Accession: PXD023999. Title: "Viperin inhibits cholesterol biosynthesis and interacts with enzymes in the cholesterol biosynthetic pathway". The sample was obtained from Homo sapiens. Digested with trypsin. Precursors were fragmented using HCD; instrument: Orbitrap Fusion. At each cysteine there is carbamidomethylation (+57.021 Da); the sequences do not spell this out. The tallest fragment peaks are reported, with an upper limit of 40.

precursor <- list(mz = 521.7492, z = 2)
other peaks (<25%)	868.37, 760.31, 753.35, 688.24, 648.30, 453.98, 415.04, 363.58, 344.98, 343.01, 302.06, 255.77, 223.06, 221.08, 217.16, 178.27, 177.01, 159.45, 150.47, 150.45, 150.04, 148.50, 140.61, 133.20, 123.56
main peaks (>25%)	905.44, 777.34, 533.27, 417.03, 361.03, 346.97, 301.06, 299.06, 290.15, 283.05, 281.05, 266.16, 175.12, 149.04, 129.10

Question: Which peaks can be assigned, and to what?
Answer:
  175.12 y1+
  266.16 b2+
  290.15 y2+
  533.27 y4+
  648.30 y5+
  753.35 b6+
  760.31 y6-NH3+
  777.34 y6+
  868.37 b7+
  905.44 y7+

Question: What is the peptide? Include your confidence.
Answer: HKEDKDDR
Confidence in the match: very strong
Other contenders: none

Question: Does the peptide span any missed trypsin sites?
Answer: 2 altogether: after K2 and K5.

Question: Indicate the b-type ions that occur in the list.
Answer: b2, b6 and b7.

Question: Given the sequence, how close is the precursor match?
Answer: The error is -0.1 ppm relative to the theoretical m/z of 521.7492.